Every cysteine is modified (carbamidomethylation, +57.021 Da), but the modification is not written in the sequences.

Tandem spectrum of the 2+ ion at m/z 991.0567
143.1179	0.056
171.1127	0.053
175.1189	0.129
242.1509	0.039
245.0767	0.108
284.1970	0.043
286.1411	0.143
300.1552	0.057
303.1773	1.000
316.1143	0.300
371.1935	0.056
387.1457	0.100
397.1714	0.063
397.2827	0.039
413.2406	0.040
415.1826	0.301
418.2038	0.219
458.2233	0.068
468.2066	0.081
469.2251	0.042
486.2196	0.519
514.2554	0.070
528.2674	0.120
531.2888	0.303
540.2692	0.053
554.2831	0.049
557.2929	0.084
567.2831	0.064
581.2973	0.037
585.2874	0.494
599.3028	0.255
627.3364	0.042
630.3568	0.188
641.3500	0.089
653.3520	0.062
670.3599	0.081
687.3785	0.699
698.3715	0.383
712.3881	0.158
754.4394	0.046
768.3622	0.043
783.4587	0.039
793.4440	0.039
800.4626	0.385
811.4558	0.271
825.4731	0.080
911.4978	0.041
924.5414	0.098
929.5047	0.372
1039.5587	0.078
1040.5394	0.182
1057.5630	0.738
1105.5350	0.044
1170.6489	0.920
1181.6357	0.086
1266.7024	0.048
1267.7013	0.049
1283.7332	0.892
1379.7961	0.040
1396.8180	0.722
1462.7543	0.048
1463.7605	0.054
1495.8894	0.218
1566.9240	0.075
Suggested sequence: AVDEAVILLQEIGVLDQR [99%]
Chemical formula: C87H149N23O29
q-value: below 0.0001
Protein: ATP-dependent RNA helicase DHX30 (DHX30, Q7L2E3)
Position in protein: 847-864
Taxon: Homo sapiens
Matched peaks:
- 143.1179: a2
- 171.1127: b2
- 175.1189: y1
- 242.1509: int(LQ)
- 245.0767: int(DE)
- 284.1970: int(AVI)
- 286.1411: b3
- 300.1552: int(EAV)
- 303.1773: y2
- 316.1143: int(DEA)
- 371.1935: int(LQE)
- 397.1714: b4-H2O
- 397.2827: int(AVIL)
- 413.2406: int(EAVI)
- 415.1826: b4
- 418.2038: y3
- 458.2233: a5
- 468.2066: b5-H2O
- 486.2196: b5
- 531.2888: y4
- 557.2929: a6
- 567.2831: b6-H2O
- 585.2874: b6
- 630.3568: y5
- 687.3785: y6
- 698.3715: b7
- 783.4587: a8
- 793.4440: b8-H2O
- 800.4626: y7
- 811.4558: b8
- 911.4978: y8-H2O
- 924.5414: b9
- 929.5047: y8
- 1039.5587: y9-H2O
- 1040.5394: y9-NH3
- 1057.5630: y9
- 1170.6489: y10
- 1181.6357: b11
- 1266.7024: y11-NH3
- 1267.7013: y11-NH3 13C
- 1283.7332: y11
- 1379.7961: y12-NH3
- 1396.8180: y12
- 1495.8894: y13
- 1566.9240: y14

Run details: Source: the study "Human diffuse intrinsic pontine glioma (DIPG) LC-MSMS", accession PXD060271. Sample from Homo sapiens. Peptides were produced with trypsin as the protease. Instrument and fragmentation method: Q Exactive HF, HCD.